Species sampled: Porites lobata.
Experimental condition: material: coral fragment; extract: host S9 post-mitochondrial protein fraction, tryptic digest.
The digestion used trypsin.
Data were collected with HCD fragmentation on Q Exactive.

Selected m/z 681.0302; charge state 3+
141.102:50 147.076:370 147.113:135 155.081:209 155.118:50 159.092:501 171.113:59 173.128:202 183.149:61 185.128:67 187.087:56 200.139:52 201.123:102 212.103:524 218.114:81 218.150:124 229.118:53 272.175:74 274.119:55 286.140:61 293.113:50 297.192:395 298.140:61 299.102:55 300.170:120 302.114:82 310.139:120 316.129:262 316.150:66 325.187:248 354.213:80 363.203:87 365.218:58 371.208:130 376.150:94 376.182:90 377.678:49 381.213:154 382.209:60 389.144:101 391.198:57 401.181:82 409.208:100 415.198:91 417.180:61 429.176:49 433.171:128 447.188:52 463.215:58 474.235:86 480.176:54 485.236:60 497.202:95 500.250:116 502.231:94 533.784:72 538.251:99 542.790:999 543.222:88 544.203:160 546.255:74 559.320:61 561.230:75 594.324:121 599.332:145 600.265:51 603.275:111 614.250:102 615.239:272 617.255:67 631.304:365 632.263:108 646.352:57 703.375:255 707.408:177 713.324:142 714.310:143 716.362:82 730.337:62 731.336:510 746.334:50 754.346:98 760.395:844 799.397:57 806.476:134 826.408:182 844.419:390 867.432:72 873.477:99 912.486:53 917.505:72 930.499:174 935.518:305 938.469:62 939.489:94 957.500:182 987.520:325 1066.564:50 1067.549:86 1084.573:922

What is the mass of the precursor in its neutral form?
Neutral mass: 2040.069 Da; formula: (m/z − 1.00728) × 3.

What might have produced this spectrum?
QGPYDAVILPGGLGGSNNLAK, very high

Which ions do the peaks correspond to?
147.113: y1, 155.081: GP internal, 171.113: AV internal, 185.128: LA internal, 200.139: y2-H2O, 201.123: y2-NH3, 212.103: PGG internal, 218.150: y2, 286.140: DAV internal, 325.187: LPGG internal, 376.150: PYD internal, 382.209: PGGLG internal, 429.176: b4-NH3, 433.171: GPYD internal, 447.188: PYDA internal, 533.784: y12-H2O²⁺, 542.790: y12²⁺, 543.222: b5-H2O, 544.203: b5-NH3, 546.255: PYDAV internal, 559.320: y5, 561.230: b5, 599.332: y13²⁺, 614.250: b6-H2O, 615.239: b6-NH3, 632.263: b6, 646.352: y6, 703.375: y7, 713.324: b7-H2O, 714.310: b7-NH3, 731.336: b7, 760.395: y8, 826.408: b8-H2O, 844.419: b8, 873.477: y9, 912.486: y10-H2O, 930.499: y10, 939.489: b9-H2O, 957.500: b9, 987.520: y11, 1066.564: y12-H2O, 1067.549: y12-NH3, 1084.573: y12

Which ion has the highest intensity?
The signal at m/z 542.790 is annotated y12²⁺: the last 12 residues (PGGLGGSNNLAK), charge 2+.

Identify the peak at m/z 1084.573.
The peak at m/z 1084.573 is y12: the last 12 residues (PGGLGGSNNLAK), charge 1+.

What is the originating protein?
DJ-1/PfpI domain-containing protein (PLOB_00039809, A0ABN8PBL2), residues 88 to 108 (not unique: other genes encoding it, 2).